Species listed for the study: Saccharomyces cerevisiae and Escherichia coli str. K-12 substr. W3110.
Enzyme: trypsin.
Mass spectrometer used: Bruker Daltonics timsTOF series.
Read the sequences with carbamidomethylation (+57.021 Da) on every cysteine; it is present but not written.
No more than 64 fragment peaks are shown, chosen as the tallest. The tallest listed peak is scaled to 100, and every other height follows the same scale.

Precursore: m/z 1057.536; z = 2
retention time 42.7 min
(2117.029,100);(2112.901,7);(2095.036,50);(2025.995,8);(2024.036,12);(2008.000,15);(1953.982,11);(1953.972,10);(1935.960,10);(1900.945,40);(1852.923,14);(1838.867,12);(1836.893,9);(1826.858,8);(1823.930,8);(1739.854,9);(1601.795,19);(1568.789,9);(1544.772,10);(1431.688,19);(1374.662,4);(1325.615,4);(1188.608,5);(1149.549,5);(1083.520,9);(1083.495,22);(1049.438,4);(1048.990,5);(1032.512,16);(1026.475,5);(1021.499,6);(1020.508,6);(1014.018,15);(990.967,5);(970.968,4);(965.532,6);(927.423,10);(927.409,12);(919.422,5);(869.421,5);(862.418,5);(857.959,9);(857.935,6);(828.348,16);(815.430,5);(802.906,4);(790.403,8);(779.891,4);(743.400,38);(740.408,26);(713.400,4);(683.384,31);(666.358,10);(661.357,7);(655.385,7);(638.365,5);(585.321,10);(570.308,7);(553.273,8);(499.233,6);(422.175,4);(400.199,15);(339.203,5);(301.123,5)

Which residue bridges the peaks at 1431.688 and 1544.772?
Gap of 113.084 observed, consistent with residue mass 113.084 for leucine or isoleucine (L/I).

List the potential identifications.
* VNWLGLGPQENYPDRLTAA (prob. 0.99)

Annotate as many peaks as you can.
mz,ion
1900.945,y17
743.400,y7
683.384,b6
740.408,b7
1601.795,y15
1431.688,y13
400.199,b3
2008.000,b18-NH3
1852.923,b16
1953.982,b17
1935.960,b17-H2O
666.358,b6-NH3
1544.772,y14
1739.854,b15
553.273,b5-NH3
570.308,b5
857.935,y16^2
1020.508,y9
965.532,b9
1149.549,y10
1374.662,y12